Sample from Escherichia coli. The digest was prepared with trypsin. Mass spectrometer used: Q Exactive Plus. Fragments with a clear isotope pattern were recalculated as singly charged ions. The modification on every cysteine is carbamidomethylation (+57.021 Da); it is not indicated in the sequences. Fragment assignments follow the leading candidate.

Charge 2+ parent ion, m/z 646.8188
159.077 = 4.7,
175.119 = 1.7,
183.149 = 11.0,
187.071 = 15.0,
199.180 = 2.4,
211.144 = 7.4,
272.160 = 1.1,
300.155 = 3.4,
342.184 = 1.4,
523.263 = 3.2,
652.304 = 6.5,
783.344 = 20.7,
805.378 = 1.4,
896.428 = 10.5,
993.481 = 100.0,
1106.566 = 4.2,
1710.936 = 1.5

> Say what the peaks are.
mz,ion
175.119,y1
523.263,y4
652.304,y5
783.344,y6
896.428,y7
993.481,y8
1106.566,y9
187.071,b2
300.155,b3
159.077,a2
272.160,a3
183.149,int(LP-CO)
211.144,int(LP)
342.184,int(PLM)

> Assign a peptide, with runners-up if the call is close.
DALPLMENAYR, near certain

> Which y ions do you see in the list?
y1, y4, y5, y6, y7, y8 and y9.

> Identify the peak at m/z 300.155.
What appears at m/z 300.155 is b3, namely the first 3 residues (DAL), charge 1+.

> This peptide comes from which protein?
Outer membrane protein assembly factor BamD (bamD, P0AC04), residues 213 to 223.